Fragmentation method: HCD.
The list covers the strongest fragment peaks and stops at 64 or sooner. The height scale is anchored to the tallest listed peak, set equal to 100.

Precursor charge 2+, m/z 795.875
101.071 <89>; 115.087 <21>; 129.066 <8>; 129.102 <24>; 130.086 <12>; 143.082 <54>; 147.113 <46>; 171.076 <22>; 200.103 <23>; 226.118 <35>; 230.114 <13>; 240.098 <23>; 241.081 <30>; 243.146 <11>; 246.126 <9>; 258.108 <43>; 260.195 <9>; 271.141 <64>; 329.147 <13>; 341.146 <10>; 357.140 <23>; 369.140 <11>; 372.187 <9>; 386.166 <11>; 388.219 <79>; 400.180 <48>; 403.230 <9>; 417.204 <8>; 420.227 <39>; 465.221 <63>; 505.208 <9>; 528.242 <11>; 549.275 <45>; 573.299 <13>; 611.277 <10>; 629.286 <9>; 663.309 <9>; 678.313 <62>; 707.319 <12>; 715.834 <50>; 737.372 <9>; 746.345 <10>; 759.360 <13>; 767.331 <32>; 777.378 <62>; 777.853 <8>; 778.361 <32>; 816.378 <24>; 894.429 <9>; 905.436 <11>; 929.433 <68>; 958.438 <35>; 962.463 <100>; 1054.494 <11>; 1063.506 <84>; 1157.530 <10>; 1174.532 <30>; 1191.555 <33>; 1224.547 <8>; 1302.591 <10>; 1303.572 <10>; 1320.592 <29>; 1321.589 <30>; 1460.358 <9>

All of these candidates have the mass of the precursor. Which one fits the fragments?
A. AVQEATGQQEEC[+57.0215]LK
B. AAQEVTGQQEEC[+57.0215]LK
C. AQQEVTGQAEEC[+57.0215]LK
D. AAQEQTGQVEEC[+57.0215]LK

D = AAQEQTGQVEEC[+57.0215]LK. b and y ions matched: 5 for A, 10 for B, 6 for C and 16 for D.

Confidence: very strong, 99%
What each peak is: imm(Q) 101.07, a2 115.09, y1-H2O 129.10, y1-NH3 130.09, b2 143.08, y1 147.11, internal-AQ 200.10, internal-QT 230.11, internal-QE-H2O 240.10, a3 243.15, internal-QE 258.11, y2 260.20, b3 271.14, internal-AQE 329.15, a4 372.19, internal-QEQ 386.17, b4 400.18, y3 420.23, b5 528.24, y4 549.28, b6-H2O 611.28, b6 629.29, y5 678.31, y12-H2O^2 715.83, y6-H2O 759.36, y6 777.38, y7 905.44, y8 962.46, y9 1063.51, y10-NH3 1174.53, y10 1191.56, y11-H2O 1302.59, y11-NH3 1303.57, y11 1320.59, y11+i 1321.59